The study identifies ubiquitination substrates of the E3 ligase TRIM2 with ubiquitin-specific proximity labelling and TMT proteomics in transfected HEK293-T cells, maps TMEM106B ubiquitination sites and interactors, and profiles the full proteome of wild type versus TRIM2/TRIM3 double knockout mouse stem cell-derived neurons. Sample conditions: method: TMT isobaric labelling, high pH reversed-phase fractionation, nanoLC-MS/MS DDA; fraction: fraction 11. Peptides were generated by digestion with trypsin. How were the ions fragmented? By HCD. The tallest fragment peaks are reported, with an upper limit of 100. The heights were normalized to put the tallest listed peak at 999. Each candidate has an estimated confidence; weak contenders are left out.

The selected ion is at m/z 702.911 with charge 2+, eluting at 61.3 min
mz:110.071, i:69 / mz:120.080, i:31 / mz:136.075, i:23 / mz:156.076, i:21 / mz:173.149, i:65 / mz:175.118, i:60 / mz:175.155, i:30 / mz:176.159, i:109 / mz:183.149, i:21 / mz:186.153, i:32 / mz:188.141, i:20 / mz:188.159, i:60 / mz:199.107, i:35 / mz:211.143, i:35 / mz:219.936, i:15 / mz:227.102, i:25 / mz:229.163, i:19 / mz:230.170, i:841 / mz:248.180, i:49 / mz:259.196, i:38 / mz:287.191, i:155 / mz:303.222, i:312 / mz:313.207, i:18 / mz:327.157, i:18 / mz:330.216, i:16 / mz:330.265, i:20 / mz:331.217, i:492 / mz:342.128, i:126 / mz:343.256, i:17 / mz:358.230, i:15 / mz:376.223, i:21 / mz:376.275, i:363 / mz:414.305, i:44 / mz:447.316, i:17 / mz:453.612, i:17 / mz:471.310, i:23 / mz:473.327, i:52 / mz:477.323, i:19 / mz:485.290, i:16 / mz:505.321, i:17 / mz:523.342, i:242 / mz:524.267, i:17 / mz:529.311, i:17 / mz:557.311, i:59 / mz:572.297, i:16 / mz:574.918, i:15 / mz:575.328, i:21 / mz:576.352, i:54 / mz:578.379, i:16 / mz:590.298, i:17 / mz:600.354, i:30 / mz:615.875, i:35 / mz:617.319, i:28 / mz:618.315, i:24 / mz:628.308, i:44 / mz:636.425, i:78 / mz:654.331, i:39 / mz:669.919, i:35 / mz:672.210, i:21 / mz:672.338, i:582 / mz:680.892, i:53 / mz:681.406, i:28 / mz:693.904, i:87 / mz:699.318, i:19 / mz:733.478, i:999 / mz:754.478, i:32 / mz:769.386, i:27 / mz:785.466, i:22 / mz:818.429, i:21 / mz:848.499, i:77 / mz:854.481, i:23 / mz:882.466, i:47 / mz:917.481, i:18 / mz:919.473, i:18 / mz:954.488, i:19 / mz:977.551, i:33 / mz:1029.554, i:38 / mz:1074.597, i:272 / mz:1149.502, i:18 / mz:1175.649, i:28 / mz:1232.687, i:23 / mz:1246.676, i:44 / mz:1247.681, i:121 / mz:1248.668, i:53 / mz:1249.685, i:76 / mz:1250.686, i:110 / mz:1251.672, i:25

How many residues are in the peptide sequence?
Residue count: 8.

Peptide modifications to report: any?
Yes. On the peptide: a TMT 6/10/11-plex tag on the N-terminus and a TMT 6/10/11-plex tag on K8.

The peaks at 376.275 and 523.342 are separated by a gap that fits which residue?
They sit 147.067 apart, and that matches phenylalanine (F) (residue mass 147.068).

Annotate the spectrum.
376.275: y1
523.342: y2
636.425: y3
733.478: y4
848.499: y5
977.551: y6
1074.597: y7
331.217: b1
557.311: b3
672.338: b4
769.386: b5
882.466: b6
654.331: b4-18
303.222: a1
529.311: a3
854.481: a6
693.904: precursor-18^2
183.149: int PL-28
199.107: int PE-28
211.143: int PL
227.102: int PE
342.128: int PED
120.080: immonium F
230.170: cleaved tag

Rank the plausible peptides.
[+229.1629]-TPEDPLFK[+229.1629] - 99%

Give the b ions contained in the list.
b1, b3, b4, b5 and b6.